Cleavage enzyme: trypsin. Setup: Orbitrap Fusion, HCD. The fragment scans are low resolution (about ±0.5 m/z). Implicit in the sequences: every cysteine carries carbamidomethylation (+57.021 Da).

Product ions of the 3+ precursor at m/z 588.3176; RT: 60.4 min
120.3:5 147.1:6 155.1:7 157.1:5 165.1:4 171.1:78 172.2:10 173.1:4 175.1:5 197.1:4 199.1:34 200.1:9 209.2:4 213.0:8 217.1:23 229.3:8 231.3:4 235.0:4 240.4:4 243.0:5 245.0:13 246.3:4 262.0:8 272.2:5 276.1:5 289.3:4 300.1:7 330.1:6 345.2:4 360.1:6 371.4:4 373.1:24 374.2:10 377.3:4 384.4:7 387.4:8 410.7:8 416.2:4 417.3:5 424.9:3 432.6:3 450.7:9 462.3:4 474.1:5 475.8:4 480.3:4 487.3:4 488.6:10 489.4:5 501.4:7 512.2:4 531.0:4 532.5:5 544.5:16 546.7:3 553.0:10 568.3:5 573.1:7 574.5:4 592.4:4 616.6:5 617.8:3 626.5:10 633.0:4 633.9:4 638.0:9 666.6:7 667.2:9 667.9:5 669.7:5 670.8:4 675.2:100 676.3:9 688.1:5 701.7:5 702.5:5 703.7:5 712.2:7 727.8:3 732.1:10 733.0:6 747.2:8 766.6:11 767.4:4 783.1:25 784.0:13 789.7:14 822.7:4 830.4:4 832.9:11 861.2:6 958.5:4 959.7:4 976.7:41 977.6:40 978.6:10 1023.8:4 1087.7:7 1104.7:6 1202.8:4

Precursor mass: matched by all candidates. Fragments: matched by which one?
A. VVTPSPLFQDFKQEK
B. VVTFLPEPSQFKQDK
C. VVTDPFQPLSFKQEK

Answer: C (VVTDPFQPLSFKQEK).

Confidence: 99%
Identified fragments: y1 (147.1), y4 (532.5), y6 (766.6), y8 (976.7), y9 (1104.7), y9^2 (553.0), y10^2 (626.5), y11^2 (675.2), y11^3 (450.7), y13^2 (783.1), y14^2 (832.9), b2 (199.1), b5 (512.2), a2 (171.1), F immonium (120.3)